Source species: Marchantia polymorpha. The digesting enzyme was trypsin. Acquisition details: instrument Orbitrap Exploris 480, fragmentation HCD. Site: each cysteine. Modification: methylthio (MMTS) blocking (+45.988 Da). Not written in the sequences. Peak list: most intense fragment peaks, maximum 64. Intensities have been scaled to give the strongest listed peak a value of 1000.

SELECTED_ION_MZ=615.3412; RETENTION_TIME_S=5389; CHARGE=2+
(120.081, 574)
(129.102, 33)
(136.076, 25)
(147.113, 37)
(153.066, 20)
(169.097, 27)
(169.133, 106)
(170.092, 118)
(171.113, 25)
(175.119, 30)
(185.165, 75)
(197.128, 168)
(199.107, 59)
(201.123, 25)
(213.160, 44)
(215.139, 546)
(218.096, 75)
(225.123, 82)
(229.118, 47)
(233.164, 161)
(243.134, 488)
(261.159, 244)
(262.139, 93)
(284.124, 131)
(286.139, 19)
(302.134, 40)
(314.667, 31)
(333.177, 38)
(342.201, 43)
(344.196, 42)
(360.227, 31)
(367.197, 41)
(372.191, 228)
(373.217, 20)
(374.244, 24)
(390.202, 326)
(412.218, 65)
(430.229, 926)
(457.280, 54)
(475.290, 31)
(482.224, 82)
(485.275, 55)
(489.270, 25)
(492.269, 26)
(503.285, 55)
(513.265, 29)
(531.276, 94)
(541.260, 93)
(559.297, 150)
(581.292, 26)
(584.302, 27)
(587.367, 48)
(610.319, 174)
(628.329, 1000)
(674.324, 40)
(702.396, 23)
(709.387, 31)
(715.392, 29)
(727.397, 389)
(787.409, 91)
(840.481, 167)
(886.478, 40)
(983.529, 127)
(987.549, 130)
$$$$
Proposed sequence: ELFLVPTPADK (confidence 99%)
Calculated monoisotopic mass: 1228.6703 Da
Error: -2.0 ppm
Bonds covered: 9 of 10
Precursor neutral mass: 1228.668 Da
Stretches of unproven order: E1-L2
Peak annotations: y1 (147.113), y2 (262.139), y3 (333.177), y4 (430.229), y5 (531.276), y6 (628.329), y6^2+ (314.667), y7 (727.397), y8 (840.481), y9 (987.549), b2 (243.134), b3 (390.202), b4 (503.285), y1-H2O (129.102), y4-H2O (412.218), y5-H2O (513.265), y6-H2O (610.319), y7-H2O (709.387), b2-H2O (225.123), b3-H2O (372.191), b4-H2O (485.275), a2 (215.139), a4 (475.290), internal PA (169.097), internal VP-CO (169.133), internal PT-CO (171.113), internal LV-CO (185.165), internal VP (197.128), internal PT (199.107), internal LV (213.160), internal LF-CO (233.164), internal LF (261.159), internal PAD (284.124), internal FLV (360.227), internal PTPA (367.197), internal LFL (374.244), internal FLVP (457.280), internal PTPAD (482.224), imm. F (120.081)